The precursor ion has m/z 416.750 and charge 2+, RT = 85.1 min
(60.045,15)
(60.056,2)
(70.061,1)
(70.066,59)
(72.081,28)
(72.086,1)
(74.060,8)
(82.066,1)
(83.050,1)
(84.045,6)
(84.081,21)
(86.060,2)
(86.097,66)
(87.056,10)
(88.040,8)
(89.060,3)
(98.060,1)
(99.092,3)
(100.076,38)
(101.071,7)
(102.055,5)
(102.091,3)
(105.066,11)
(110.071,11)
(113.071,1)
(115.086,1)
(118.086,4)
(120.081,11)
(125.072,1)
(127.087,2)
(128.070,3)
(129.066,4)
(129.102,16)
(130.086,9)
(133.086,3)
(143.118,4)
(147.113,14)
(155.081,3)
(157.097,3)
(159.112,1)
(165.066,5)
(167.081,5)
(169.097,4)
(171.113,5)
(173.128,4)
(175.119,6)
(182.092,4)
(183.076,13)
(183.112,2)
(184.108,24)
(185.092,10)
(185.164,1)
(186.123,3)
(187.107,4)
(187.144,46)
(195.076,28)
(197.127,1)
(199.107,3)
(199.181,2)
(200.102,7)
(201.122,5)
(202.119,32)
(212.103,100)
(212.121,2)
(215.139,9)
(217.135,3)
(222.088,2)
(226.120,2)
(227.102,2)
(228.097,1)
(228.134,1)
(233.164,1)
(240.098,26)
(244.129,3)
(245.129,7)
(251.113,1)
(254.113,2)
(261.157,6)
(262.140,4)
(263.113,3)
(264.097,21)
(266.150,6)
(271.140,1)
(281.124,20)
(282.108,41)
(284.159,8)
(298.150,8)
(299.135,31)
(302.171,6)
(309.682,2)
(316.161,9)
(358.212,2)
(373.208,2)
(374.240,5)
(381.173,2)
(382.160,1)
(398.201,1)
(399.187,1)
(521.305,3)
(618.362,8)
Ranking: {"TLPFLNK": "98%"}
Elemental formula: C40H65N9O10
Monoisotopic mass: 831.4854 Da
Bond coverage: 5 of 6
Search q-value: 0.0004
Protein match: Lymphatic vessel endothelial hyaluronan receptor 1 (LYVE1, H0ZCB4)
Fragment annotation: 147.113: y1; 261.157: y2; 374.240: y3; 521.305: y4; 618.362: y5; 309.682: y5^2; 215.139: b2; 129.102: y1-H2O; 130.086: y1-NH3; 244.129: y2-NH3; 197.127: b2-H2O; 74.060: a1; 187.144: a2; 358.212: internal LPF; 70.066: imm. P; 84.081: imm. K-NH3; 86.097: imm. L/I; 87.056: imm. N; 120.081: imm. F

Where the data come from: The sample is from Taeniopygia guttata. Sample details: run type: fraction series; extract: RIPA buffer protein extract, SDS-PAGE in-gel tryptic digest. Proteins were subjected to digestion with trypsin. The mass spectrometer used was Q Exactive, with HCD as the fragmentation method.